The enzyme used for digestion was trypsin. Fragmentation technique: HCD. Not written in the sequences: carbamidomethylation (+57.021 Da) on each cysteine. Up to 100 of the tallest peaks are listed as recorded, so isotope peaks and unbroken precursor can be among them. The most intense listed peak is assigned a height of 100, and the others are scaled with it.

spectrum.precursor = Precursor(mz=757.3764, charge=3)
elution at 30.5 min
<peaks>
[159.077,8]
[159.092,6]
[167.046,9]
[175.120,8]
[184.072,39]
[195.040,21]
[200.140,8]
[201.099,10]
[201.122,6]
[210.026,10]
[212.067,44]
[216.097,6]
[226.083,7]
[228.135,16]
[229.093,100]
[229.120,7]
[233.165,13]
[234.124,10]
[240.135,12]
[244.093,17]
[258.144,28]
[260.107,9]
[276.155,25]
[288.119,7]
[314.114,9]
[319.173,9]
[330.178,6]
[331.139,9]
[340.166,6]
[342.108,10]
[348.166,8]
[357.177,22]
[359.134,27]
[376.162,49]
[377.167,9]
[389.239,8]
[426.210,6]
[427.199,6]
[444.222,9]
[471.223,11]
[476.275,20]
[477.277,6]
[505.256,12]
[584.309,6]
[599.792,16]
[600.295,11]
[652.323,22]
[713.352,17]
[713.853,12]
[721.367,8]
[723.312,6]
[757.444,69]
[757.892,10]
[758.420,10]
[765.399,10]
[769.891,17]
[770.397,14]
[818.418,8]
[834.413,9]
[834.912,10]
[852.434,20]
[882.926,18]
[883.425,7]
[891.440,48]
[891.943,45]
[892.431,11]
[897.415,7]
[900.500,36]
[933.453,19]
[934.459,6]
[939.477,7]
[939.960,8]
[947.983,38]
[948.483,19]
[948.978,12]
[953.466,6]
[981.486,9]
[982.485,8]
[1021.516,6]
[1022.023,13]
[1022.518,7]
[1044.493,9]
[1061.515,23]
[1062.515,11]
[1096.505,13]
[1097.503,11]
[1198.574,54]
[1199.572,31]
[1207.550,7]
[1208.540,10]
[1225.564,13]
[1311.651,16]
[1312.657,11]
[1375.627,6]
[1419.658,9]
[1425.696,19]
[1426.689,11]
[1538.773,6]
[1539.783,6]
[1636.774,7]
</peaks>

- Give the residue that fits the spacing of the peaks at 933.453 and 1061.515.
  For a gap of 128.062, the match is glutamine (Q), with residue mass 128.059.

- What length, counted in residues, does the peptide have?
  Peptide length = 19 residues.

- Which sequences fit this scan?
  NNFINELNIHQDENVSIEK (near certain)

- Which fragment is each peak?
  200.14 internal IN-CO, 201.10 a2+, 201.12 internal SI, 212.07 b2-NH3+, 216.10 internal NE-CO, 226.08 internal NE-H2O, 228.14 internal IN, 229.09 b2+, 244.09 internal NE, 258.14 y2-H2O+, 276.16 y2+, 348.17 a3+, 357.18 internal INE, 359.13 b3-NH3+, 376.16 b3+, 377.17 b3+ isotope, 389.24 y3+, 471.22 internal NELN, 476.28 y4+, 477.28 y4+ isotope, 599.79 y10++, 600.30 y10++ isotope, 713.35 y12++, 713.85 y12++ isotope, 769.89 y13++, 770.40 y13++ isotope, 818.42 y7+, 834.41 y14++, 834.91 y14++ isotope, 882.93 y15-NH3++, 883.43 y15-NH3++ isotope, 891.44 y15++, 891.94 y15++ isotope, 933.45 y8+, 934.46 y8+ isotope, 939.48 y16-NH3++, 947.98 y16++, 948.48 y16++ isotope, 948.98 y16++ 2nd isotope, 1021.52 y17++, 1022.02 y17++ isotope, 1022.52 y17++ 2nd isotope, 1044.49 y9-NH3+, 1061.52 y9+, 1062.52 y9+ isotope, 1198.57 y10+, 1199.57 y10+ isotope, 1311.65 y11+, 1312.66 y11+ isotope, 1425.70 y12+, 1426.69 y12+ isotope, 1538.77 y13+, 1539.78 y13+ isotope

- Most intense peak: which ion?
  It is b2+ at m/z 229.093: the first 2 residues (NN), charge 1+.